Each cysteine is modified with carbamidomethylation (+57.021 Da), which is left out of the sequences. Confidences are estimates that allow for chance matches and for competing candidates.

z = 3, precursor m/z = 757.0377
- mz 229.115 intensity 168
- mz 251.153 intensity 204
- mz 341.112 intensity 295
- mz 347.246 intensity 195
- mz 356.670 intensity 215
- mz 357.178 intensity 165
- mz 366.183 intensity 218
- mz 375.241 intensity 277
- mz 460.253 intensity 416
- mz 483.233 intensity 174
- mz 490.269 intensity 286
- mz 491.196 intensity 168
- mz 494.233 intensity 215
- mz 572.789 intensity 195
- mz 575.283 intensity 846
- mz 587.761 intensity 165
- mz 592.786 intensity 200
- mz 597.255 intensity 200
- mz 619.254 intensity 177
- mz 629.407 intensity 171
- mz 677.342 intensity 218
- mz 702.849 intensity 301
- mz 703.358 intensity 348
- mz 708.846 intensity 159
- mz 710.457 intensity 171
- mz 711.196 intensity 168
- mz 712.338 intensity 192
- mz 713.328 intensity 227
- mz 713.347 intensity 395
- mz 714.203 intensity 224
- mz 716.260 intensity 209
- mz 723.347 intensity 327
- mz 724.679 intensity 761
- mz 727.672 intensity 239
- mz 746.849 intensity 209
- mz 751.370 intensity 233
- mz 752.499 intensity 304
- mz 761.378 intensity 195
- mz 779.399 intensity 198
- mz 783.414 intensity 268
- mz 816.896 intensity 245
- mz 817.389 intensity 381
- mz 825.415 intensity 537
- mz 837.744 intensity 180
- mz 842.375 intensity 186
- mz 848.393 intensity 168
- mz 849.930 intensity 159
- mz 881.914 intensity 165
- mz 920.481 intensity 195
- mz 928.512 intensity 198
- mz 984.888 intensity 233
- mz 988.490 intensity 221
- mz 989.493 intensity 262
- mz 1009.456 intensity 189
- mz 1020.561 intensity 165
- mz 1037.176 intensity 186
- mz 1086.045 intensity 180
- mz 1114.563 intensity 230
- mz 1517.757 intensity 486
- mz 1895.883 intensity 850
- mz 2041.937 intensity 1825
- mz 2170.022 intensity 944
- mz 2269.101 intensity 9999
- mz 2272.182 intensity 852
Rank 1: VKFDFNNPYGVYLHDTPSR [0.99]
Mods: none
Theoretical neutral mass: 2268.0964 Da
Precursor error: -2.2 ppm
Bonds covered: 13 of 18
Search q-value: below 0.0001
Organism: Caulobacter vibrioides
Observed mass: 2268.091 Da
Residues the ladder does not order: P8-Y9, G10-V11, T16-R19
Peaks accounted for: 2269.101 [precursor]; 2041.937 [y17]; 2170.022 [y18]; 575.283 [y5]; 825.415 [y7]; 460.253 [y4]; 702.849 [y12^2]; 490.269 [b4]; 375.241 [b3]; 989.493 [y8 13C]; 816.896 [y14^2]; 751.370 [b6]; 988.490 [y8]; 356.670 [y6^2]; 779.399 [b13^2]; 347.246 [a3]; 572.789 [y10^2]; 712.338 [y6]; 848.393 [b7-NH3]; 881.914 [y15-NH3^2]

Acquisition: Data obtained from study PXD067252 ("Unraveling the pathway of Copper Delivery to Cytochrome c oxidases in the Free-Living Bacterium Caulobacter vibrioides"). The sample derives from Caulobacter vibrioides NA1000. Sample conditions: strain: NA1000; material: whole cells. The peptides come from proteins digested with trypsin. Acquisition was done on timsTOF Pro.